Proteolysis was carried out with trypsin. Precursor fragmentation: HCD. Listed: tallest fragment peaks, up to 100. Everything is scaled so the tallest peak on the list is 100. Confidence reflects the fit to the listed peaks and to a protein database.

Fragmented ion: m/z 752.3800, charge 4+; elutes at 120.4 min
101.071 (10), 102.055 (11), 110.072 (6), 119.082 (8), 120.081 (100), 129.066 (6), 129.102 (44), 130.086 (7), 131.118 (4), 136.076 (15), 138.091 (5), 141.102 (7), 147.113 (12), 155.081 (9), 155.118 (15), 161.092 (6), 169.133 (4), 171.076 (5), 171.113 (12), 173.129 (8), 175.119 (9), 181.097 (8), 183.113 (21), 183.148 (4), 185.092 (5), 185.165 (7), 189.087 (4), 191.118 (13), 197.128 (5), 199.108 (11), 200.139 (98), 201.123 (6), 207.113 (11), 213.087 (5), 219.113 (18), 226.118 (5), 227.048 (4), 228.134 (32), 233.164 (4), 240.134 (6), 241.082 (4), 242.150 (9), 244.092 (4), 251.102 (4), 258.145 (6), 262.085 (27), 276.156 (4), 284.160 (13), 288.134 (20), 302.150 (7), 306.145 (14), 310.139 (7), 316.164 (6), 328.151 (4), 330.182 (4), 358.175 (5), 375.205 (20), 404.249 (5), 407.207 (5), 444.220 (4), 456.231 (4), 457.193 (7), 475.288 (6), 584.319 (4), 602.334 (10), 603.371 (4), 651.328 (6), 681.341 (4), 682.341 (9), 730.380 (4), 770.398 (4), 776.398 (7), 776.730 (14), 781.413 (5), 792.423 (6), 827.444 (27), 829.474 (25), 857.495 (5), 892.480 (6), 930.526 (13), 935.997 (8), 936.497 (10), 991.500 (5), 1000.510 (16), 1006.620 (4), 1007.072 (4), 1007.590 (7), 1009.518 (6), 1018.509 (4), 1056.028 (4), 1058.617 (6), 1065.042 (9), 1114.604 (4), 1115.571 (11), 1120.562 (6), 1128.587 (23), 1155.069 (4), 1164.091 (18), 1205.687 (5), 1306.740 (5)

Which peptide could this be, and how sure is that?
NLFASFPTEESSINYTFKTPEKAKEK
Est. probability: 0.99

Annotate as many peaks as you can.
{"imm(F)": 120.081, "a2": 200.139, "y1-H2O": 129.102, "b2": 228.134, "y7": 829.474, "int(SI-H2O)": 183.113, "int(FAS-H2O)": 288.134, "b3": 375.205, "y20(2+)": 1164.091, "int(FA)": 219.113, "y17(2+)": 1000.510, "imm(Y)": 136.076, "int(FAS)": 306.145, "y20(3+) iso1": 776.730, "y8": 930.526, "int(FA-CO)": 191.118, "int(PT-CO)": 171.113, "y1": 147.113, "int(PT)": 199.108, "imm(E)": 102.055, "y19(2+)": 1115.571, "y16(2+) iso1": 936.497, "y18(2+)": 1065.042, "y16(2+)": 935.997, "int(PT-H2O)": 181.097, "int(SI-CO)": 173.129, "y1-NH3": 130.086, "int(PTE-H2O)": 310.139, "y20(3+)": 776.398, "int(PTEE)": 457.193, "y4": 475.288, "y13(2+)": 792.423, "int(SI)": 201.123, "y9": 1058.617, "y15(2+)": 892.480, "y2-H2O": 258.145, "y10": 1205.687, "y11": 1306.740, "y3": 404.249, "b3-NH3": 358.175, "y17-H2O(2+)": 991.500, "y18-H2O(2+)": 1056.028, "int(PTE)": 328.151, "y2": 276.156, "y20-H2O(2+)": 1155.069}

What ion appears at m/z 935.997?
The m/z 935.997 peak is y16(2+), meaning the last 16 residues (SSINYTFKTPEKAKEK), charge 2+.

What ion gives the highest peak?
The ion imm(F) gives the peak at m/z 120.081; it corresponds to the immonium ion of phenylalanine.

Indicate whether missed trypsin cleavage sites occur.
3, located after K18, K22 and K24.

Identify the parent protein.
E3 SUMO-protein ligase RanBP2 (RANBP2, P49792), residues 2595 to 2620.